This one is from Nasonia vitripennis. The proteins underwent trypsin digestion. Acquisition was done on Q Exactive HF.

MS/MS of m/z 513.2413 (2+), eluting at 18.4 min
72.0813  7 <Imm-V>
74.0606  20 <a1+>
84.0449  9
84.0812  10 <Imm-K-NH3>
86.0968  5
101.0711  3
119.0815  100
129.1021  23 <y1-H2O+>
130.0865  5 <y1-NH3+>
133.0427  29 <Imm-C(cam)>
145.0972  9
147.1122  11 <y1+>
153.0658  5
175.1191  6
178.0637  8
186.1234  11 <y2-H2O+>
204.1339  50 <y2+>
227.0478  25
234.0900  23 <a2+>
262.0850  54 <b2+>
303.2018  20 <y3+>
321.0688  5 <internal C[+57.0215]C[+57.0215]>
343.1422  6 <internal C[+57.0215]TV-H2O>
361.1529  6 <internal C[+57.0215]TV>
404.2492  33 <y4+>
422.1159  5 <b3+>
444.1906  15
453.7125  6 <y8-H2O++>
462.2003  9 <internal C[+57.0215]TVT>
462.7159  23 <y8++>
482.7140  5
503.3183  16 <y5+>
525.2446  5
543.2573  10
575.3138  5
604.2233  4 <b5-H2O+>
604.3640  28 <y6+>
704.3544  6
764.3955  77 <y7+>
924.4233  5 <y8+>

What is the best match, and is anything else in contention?
TC[+57.0215]C[+57.0215]TVTVGK - 99%

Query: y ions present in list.
y1, y2, y3, y4, y5, y6, y7 and y8.

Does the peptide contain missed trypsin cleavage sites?
Missed sites: 0.

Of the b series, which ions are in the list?
b2 and b3.

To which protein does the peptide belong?
Staphylococcal nuclease domain-containing protein 1 (A0A7M7H6T8), residues 430 to 438 (shared; other genes: 1).